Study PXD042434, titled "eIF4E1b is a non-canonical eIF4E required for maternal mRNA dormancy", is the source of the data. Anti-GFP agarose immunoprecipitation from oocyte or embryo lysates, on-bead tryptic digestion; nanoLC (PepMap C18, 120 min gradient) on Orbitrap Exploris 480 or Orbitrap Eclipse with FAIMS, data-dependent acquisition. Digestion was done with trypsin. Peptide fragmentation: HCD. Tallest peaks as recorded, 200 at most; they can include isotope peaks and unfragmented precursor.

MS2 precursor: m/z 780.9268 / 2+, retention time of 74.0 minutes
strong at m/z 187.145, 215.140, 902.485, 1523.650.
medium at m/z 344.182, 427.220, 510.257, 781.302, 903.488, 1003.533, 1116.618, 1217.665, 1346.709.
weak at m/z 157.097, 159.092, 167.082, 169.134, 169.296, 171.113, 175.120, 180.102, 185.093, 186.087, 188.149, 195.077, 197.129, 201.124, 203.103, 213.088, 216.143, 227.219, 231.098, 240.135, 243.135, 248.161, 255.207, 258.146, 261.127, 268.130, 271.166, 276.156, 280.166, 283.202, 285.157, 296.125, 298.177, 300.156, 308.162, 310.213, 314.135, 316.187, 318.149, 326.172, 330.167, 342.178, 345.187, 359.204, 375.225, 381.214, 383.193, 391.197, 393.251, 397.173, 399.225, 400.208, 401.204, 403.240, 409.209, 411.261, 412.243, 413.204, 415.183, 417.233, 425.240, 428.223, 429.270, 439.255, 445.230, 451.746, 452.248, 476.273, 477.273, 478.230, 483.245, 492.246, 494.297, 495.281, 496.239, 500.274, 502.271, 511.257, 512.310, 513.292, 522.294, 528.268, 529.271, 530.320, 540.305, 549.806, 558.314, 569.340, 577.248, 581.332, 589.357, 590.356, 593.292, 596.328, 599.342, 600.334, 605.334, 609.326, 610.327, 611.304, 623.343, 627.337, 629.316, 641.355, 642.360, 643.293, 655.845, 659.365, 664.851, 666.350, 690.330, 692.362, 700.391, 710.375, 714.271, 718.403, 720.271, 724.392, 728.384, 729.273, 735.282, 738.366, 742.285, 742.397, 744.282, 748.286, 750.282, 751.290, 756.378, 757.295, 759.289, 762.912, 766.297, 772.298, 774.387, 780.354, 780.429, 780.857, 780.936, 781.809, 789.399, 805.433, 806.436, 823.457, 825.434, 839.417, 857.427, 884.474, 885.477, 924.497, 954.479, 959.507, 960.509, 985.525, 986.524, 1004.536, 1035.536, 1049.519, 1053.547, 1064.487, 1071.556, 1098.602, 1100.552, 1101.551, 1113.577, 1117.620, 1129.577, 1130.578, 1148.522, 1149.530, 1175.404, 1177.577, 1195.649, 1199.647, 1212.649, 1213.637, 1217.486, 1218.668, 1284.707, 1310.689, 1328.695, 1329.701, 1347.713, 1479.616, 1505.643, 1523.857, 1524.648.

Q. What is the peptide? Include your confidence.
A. TLETLTPSELTVEK (0.99)

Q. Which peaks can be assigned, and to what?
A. 276.156 y2 +EK, 375.225 y3 +V, 476.273 y4 +T, 589.357 y5 +L, 718.403 y6 +E, 805.433 y7 +S, 902.485 y8 +P, 451.746 y8 2+, 1003.533 y9 +T, 502.271 y9 2+, 1116.618 y10 +L, 1217.665 y11 +T, 1346.709 y12 +E, 215.140 b2 +TL, 344.182 b3 +E, 445.230 b4 +T, 558.314 b5 +L, 659.365 b6 +T, 258.146 y2-H2O, 700.391 y6-H2O, 884.474 y8-H2O, 985.525 y9-H2O, 1098.602 y10-H2O, 549.806 y10-H2O 2+, 1199.647 y11-H2O, 600.334 y11-H2O 2+, 1328.695 y12-H2O, 664.851 y12-H2O 2+, 197.129 b2-H2O, 326.172 b3-H2O, 427.220 b4-H2O, 540.305 b5-H2O, 641.355 b6-H2O, 825.434 b8-H2O, 954.479 b9-H2O, 187.145 a2, 316.187 a3, 417.233 a4, 530.320 a5, 157.097 PS-CO internal, 167.082 PS-H2O internal, 185.093 PS internal, 201.124 TV internal, 203.103 ET-CO internal, 213.088 ET-H2O internal, 231.098 ET internal, 243.135 LE internal, 296.125 PSE-H2O internal, 314.135 PSE internal, 330.167 SEL internal, 399.225 LTPS internal, 415.183 TPSE internal, 528.268 PSELT internal, 627.337 PSELTV internal, 188.149 a2 iso1, 216.143 b2 iso1, 345.187 b3 iso1, 428.223 b4-H2O iso1, 452.248 y8 2+ iso1, 477.273 y4 iso1, 529.271 PSELT internal iso1, 590.356 y5 iso1, 642.360 b6-H2O iso1, 806.436 y7 iso1, 885.477 y8-H2O iso1, 903.488 y8 iso1, 986.524 y9-H2O iso1, 1004.536 y9 iso1, 1117.620 y10 iso1, 1218.668 y11 iso1, 1329.701 y12-H2O iso1, 1347.713 y12 iso1

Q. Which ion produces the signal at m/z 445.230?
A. m/z 445.230: b4, the first 4 residues (TLET), charge 1+.